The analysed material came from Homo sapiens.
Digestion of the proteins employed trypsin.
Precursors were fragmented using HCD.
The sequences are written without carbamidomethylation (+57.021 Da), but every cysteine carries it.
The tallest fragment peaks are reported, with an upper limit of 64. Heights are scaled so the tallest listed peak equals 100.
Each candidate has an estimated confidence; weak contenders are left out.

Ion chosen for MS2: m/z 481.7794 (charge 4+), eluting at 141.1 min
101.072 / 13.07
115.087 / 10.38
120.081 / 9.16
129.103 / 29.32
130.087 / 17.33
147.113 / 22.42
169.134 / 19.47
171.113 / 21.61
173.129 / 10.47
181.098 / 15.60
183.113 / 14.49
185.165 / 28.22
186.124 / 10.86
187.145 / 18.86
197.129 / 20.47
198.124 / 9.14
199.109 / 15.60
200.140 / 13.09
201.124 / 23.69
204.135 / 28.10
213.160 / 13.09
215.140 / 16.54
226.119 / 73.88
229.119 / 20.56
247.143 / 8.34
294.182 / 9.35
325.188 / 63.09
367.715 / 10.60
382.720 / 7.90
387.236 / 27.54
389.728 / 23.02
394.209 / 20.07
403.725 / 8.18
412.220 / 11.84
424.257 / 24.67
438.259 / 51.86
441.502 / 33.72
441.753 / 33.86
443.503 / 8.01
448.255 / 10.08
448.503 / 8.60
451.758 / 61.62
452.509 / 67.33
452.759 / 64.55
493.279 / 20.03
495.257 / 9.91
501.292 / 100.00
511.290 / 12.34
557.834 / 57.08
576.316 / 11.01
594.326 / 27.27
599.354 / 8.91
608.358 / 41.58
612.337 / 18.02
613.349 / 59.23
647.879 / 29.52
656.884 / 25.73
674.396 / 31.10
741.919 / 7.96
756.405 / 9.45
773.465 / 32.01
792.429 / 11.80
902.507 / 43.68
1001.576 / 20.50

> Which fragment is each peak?
147.113 -> y1 +K, 204.135 -> y2 +G, 294.182 -> y5++ +RNL, 674.396 -> y6 +S, 773.465 -> y7 +V, 387.236 -> y7++, 902.507 -> y8 +E, 451.758 -> y8++, 1001.576 -> y9 +V, 501.292 -> y9++, 557.834 -> y10++ +L, 608.358 -> y11++ +T, 656.884 -> y12++ +P, 438.259 -> y12+++, 197.129 -> b2 +VP, 325.188 -> b3 +Q, 424.257 -> b4 +V, 511.290 -> b5 +S, 612.337 -> b6 +T, 129.103 -> y1-H2O, 130.087 -> y1-NH3, 186.124 -> y2-H2O, 599.354 -> y11-H2O++, 647.879 -> y12-H2O++, 741.919 -> y14-H2O++, 493.279 -> b5-H2O, 594.326 -> b6-H2O, 792.429 -> b8-H2O, 169.134 -> a2, 171.113 -> int. LG, 181.098 -> int. TP-H2O, 185.165 -> int. LV-CO, 187.145 -> int. TL-CO, 198.124 -> int. PQ-CO, 199.109 -> int. TP, 201.124 -> int. VE-CO, 213.160 -> int. LV, 215.140 -> int. TL, 226.119 -> int. PQ, 229.119 -> int. VE, 412.220 -> int. PQVS, 101.072 -> immonium Q

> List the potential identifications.
VPQVSTPTLVEVSRNLGK
Estimated probability: 95%

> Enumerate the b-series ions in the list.
b2, b3, b4, b5 and b6.